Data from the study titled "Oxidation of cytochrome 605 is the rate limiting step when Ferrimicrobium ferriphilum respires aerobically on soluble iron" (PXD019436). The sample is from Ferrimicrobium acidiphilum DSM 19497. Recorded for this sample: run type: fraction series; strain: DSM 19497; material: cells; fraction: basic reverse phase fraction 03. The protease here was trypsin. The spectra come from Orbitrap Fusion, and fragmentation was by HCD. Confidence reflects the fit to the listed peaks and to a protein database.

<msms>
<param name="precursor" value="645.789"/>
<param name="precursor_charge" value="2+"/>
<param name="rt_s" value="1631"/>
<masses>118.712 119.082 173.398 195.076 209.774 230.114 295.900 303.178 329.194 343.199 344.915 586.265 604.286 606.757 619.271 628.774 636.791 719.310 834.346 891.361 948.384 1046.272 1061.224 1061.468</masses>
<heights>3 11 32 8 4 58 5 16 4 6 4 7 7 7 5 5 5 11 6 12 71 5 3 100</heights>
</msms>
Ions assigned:
ion	m/z
y2	303.178
y4	604.286
y5	719.310
y6	834.346
y7	891.361
y8	948.384
y9	1061.468
b2	230.114
b3	343.199
precursor-H2O^2	636.791
Candidates: {"TQLGGDDWDQR": "secure"}
Modifications: none | Theoretical neutral mass: 1289.5636 Da | Bond coverage: 7 of 10 | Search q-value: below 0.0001 | From protein: Chaperone protein DnaK (dnaK, A0A0D8FY77) | Location: 197-207 | Organism: Ferrimicrobium acidiphilum | Specificity: one end was not made by the enzyme | Stretches of unproven order: T1-Q2, W8-D9, Q10-R11